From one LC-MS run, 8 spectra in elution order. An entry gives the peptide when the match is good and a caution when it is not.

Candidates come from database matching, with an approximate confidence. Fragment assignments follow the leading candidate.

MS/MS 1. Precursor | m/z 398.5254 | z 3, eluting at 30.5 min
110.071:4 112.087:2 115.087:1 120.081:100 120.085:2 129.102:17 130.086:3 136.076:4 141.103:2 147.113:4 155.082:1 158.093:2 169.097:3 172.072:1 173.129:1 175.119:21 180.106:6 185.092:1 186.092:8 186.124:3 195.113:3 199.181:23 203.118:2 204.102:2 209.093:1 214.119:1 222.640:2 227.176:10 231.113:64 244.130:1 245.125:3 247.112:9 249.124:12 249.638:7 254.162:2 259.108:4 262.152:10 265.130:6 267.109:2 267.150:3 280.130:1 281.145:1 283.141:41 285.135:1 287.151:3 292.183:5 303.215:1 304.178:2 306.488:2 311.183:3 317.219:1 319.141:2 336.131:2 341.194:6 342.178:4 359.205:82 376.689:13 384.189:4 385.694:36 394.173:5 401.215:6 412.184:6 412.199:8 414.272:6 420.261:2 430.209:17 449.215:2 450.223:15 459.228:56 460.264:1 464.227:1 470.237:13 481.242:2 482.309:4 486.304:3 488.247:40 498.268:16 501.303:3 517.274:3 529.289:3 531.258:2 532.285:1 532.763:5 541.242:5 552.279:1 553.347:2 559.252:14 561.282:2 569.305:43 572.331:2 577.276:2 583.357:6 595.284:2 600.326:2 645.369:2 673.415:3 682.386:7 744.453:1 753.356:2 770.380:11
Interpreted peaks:
112.087 imm(R-17)
120.081 imm(F)
158.093 y1-17
175.119 y1
180.106 y3^2+
185.092 internal-PS
186.124 internal-GK
245.125 y2-17
249.124 a2
259.108 b2-18
262.152 y2
283.141 internal-N[Ammonia-loss]GK
306.488 y8^3+
341.194 y3-18
342.178 y3-17
359.205 y3
376.689 y7-18^2+
385.694 y7^2+
412.184 internal-N[Ammonia-loss]GKE
430.209 internal-FN[Ammonia-loss]GK
450.223 y8-18^2+
459.228 y8^2+
470.237 y4-18
488.247 y4
532.763 y9^2+
753.356 y7-17
770.380 y7
Ranked matches:
* EFFN[Ammonia-loss]GKEPSR [0.75]

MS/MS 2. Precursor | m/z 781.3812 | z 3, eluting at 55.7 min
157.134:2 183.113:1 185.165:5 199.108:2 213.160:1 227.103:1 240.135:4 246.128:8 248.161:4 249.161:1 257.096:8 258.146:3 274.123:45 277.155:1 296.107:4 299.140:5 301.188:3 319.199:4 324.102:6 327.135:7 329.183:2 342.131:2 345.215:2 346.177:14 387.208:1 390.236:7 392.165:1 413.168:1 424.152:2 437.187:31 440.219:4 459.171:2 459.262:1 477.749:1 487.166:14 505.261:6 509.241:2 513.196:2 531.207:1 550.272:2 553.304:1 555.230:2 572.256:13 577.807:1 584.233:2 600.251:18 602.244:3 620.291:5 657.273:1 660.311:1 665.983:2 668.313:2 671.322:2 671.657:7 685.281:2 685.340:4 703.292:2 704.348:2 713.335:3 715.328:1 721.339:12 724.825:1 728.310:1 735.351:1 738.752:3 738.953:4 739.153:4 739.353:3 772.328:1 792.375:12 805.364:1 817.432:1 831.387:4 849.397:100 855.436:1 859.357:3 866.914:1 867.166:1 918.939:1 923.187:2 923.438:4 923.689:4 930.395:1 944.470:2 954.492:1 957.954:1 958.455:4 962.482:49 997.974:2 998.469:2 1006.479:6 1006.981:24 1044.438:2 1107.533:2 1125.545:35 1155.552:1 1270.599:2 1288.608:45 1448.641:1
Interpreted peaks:
183.113 b2-18
240.135 b3-18
258.146 b3
301.188 a4
329.183 b4
772.328 y6
859.357 y7
930.395 y8
957.954 y17^2+
958.455 y17^2+ M+1
997.974 y18-17^2+
998.469 y18-17^2+ M+1
1006.479 y18^2+
1006.981 y18^2+ M+1
1044.438 y9
Ranked matches:
* LSGAPPGQVQFTLNASSEDHER picked at isotope +2 [0.90]

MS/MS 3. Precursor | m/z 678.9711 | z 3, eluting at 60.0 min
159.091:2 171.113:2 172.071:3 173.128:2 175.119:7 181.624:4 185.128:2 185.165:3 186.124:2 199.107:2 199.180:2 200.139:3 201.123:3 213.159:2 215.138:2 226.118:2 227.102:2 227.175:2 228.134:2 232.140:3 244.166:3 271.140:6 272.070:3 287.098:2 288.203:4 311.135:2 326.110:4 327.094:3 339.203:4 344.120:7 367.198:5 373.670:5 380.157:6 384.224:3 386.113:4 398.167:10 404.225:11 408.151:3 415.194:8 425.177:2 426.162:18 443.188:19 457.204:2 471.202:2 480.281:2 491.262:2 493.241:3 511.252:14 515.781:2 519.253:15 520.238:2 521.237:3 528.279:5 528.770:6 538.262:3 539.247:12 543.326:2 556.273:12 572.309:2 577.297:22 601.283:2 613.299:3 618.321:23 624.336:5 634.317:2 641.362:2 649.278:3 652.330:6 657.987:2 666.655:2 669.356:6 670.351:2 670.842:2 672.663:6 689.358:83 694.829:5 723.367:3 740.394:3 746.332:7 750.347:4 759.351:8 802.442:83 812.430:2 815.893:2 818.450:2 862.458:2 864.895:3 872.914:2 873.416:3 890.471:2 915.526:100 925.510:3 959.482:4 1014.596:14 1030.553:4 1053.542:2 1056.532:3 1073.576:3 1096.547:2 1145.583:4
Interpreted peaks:
175.119 y1
272.070 b2-18
288.203 y2
386.113 b3-18
491.262 y7^2+
613.299 y9^2+
694.829 y10^2+
750.347 y11-18^2+
759.351 y11^2+
815.893 y12^2+
818.450 y6
872.914 y13^2+
873.416 y13^2+ M+1
1096.547 y8
Ranked matches:
* EC[Carbamidomethyl]NIEYEDYKEC[Carbamidomethyl]LLR picked at isotope +1 [0.90]

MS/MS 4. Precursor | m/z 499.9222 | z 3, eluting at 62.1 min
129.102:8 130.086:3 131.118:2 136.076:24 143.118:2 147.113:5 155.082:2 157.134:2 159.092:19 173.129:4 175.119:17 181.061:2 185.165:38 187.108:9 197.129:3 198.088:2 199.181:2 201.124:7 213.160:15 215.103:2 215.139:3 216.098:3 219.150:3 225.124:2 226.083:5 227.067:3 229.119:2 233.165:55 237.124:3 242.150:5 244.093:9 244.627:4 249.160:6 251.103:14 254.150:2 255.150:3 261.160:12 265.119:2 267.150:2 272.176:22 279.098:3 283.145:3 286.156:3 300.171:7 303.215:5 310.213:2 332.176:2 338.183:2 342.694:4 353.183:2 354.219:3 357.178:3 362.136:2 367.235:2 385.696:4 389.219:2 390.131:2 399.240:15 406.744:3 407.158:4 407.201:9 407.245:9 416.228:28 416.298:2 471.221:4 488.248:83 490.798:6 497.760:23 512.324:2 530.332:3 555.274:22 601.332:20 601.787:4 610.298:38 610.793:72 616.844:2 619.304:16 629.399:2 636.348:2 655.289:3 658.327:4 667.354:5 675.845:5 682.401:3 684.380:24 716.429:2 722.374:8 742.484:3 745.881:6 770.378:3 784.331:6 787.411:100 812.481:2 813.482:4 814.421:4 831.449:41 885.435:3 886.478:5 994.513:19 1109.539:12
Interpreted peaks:
136.076 imm(Y)
175.119 y1
216.098 internal-QD-28
233.165 a2
242.150 internal-LQ
244.093 internal-QD
251.103 internal-DY-28
261.160 b2
279.098 internal-DY
303.215 y2
342.694 y6^2+
357.178 internal-LQD
389.219 b3
407.158 internal-QDY
416.228 y7^2+
416.298 y3
497.760 y8^2+
555.274 y9^2+
610.298 y10-18^2+
610.793 y10-17^2+
619.304 y10^2+
667.354 y6-17
675.845 y11^2+
684.380 y6
814.421 y7-17
831.449 y7
994.513 y8
1109.539 y9
Ranked matches:
* FLQDYFD[Dehydrated]GNLKR [0.85]

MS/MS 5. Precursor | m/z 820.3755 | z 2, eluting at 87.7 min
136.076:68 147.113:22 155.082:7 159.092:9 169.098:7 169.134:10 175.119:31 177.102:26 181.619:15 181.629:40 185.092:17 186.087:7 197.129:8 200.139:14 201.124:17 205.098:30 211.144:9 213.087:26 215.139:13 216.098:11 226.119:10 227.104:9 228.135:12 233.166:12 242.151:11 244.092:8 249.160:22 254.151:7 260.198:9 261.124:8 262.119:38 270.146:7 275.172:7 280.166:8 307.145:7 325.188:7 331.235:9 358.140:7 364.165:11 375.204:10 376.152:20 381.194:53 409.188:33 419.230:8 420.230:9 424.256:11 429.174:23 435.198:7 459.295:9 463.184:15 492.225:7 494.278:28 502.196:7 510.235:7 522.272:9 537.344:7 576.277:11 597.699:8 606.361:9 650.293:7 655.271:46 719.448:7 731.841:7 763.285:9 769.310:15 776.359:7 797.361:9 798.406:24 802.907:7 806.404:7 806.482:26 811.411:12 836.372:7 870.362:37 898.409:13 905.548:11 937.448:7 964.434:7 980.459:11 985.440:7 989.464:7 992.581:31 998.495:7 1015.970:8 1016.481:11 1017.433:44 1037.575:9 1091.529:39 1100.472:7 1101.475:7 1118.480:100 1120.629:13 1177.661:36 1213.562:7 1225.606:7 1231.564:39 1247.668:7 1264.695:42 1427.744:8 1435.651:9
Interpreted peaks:
177.102 a2
205.098 b2
262.119 b3
364.165 internal-PEH
376.152 y7-18^2+
381.194 a4
409.188 b4
419.230 internal-GFIT
429.174 y4
435.198 internal-PEHA
494.278 a5
522.272 b5
655.271 y6
769.310 y7
870.362 y8
1017.433 y9
1100.472 y10-18
1101.475 y10-18 M+1
1118.480 y10
1213.562 y11-18
1231.564 y11
1435.651 y13
Ranked matches:
* GFGFITFTNPEHASD [0.99]

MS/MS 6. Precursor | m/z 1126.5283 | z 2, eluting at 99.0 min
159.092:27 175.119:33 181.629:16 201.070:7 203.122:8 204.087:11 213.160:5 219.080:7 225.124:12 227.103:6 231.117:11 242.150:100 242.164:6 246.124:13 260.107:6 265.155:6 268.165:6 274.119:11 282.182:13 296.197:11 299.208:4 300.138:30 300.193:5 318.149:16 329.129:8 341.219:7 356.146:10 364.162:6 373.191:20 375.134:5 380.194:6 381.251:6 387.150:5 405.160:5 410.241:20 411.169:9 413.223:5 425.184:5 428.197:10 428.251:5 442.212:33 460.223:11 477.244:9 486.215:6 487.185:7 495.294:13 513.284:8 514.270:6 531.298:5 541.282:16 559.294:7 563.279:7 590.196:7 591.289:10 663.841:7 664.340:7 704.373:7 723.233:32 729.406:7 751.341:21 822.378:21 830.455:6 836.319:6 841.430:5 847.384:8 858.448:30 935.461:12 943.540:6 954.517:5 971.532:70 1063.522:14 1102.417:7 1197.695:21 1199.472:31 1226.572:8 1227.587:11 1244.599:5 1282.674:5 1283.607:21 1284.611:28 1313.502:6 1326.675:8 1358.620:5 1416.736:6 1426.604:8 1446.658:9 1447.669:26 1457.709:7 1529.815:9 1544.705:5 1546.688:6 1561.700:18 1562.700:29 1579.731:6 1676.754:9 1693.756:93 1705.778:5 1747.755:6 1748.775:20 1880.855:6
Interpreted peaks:
225.124 b2-17
242.150 b2
268.165 internal-PGI
300.138 internal-MSV-18
318.149 internal-MSV
341.219 internal-ILN
356.146 internal-PEE
364.162 internal-PHE
373.191 b3
380.194 internal-HEI
381.251 internal-PGIL
442.212 b4-18
460.223 b4
477.244 internal-PHEI
487.185 internal-PEEM
495.294 internal-PGILN
531.298 a5
541.282 b5-18
559.294 b5
590.196 internal-PEEMC
723.233 y6
836.319 y7
847.384 y15^2+
1102.417 y9
1199.472 y10
1416.736 b13
1426.604 y12
1529.815 b14
1693.756 y15
Ranked matches:
* LQMSVPGILNPHEIPEEMCD [0.99]

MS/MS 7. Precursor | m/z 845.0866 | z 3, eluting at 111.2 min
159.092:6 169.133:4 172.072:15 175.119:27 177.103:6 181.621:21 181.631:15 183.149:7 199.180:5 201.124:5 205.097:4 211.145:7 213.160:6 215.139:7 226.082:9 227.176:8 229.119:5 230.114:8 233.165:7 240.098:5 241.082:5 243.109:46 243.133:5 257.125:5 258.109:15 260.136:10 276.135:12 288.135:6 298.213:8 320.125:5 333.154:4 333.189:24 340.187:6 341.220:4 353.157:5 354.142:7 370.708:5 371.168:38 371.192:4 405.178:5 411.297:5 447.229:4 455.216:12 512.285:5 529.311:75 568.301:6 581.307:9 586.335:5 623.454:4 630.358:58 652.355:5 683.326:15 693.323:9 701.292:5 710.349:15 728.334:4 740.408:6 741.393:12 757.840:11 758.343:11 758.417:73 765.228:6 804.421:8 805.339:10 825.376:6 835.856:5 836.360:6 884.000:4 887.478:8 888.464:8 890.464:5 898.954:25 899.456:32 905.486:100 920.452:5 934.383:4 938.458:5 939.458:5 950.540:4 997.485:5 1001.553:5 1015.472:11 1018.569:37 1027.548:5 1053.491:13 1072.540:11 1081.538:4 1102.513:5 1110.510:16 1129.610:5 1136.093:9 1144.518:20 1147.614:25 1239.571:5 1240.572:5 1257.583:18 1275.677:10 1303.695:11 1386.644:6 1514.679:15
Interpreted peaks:
172.072 b2
175.119 y1
177.103 internal-GF-28
183.149 internal-PL-28
201.124 internal-DL-28
205.097 internal-GF
211.145 internal-PL
215.139 internal-LE-28
226.082 b3-17
229.119 internal-DL
230.114 internal-QT
240.098 internal-QE-18
243.109 b3
243.133 internal-LE
257.125 internal-GAQ
258.109 internal-QE
276.135 internal-FQ
320.125 internal-DGF
333.154 internal-GFQ
333.189 y3
340.187 internal-PLE
353.157 b4-18
354.142 b4-17
370.708 y7-18^2+
371.168 b4
371.192 internal-QEL
405.178 internal-FQE
455.216 internal-PLED
512.285 y5-17
529.311 y5
568.301 internal-PLEDL
581.307 b6
630.358 y6
683.326 internal-PLEDLD
693.323 b7-17
710.349 b7
740.408 y7-18
741.393 y7-17
758.417 y7
825.376 b8
887.478 y8-18
888.464 y8-17
905.486 y8
920.452 b9-18
938.458 b9
939.458 b9 M+1
1018.569 y9
1053.491 b10
1072.540 y19-18^2+
1081.538 y19^2+
1110.510 b11
1129.610 y10-18
1147.614 y10
1239.571 b12-18
1240.572 b12-18 M+1
1257.583 b12
1275.677 y11
1514.679 b14
Ranked matches:
* NGAQPLEDLDGFQELFQTPVGTR picked at isotope +1 [0.99]

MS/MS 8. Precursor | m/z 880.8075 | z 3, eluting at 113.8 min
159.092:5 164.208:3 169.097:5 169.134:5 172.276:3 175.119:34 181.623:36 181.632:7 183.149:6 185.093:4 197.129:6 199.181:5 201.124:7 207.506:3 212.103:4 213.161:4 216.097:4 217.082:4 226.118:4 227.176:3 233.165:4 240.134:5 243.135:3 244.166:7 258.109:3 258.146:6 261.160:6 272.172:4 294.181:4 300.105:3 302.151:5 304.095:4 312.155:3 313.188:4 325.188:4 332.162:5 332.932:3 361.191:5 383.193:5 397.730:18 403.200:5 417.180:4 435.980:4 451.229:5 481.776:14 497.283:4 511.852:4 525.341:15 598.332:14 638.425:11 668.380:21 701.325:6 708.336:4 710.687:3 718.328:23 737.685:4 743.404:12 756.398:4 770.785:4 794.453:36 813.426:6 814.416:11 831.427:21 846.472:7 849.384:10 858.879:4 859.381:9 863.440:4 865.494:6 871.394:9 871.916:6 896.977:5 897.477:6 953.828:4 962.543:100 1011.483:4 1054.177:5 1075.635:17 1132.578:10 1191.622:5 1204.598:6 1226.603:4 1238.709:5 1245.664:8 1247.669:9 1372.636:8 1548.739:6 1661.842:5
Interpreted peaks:
169.097 internal-PA
169.134 internal-PV-28
175.119 y1
197.129 internal-PV
201.124 internal-VT
226.118 internal-PQ
233.165 internal-FL-28
240.134 b3-18
258.146 b3
261.160 internal-FL
272.172 y2
302.151 internal-PGF
383.193 internal-GDLP
397.730 y7^2+
481.776 y9^2+
497.283 y4
598.332 y5
701.325 b7-17
794.453 y7
813.426 b8-18
814.416 b8-17
865.494 y8
962.543 y9
1075.635 y10
1132.578 b11
1191.622 y22^2+
1245.664 b12
1247.669 y12
Ranked matches:
* TGVNAQFLPGFLM[Oxidation]GDLPAPVTPQPR picked at isotope +1 [0.90]

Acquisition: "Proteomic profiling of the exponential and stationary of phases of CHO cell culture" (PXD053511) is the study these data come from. Sample species: Cricetulus griseus. A non-antibody-producing CHO-K1GS cell line was grown in shake flasks to compare the proteome of exponential and stationary growth phases. Cells were harvested at 96 h (exponential, n = 4 flasks) and at 168 h (stationary, n = 4 flasks) after seeding. Conditions of this sample: strain: CHO-K1GS (non-antibody producing); material: cell pellet; medium: CD FortiCHO with 4 mM L-glutamine; treatment: cycloheximide before harvest; dose: 100 µg/ml for 5 min; time: 96 h (exponential phase). The protease here was trypsin. MS instrument: Orbitrap Eclipse | fragmentation: HCD.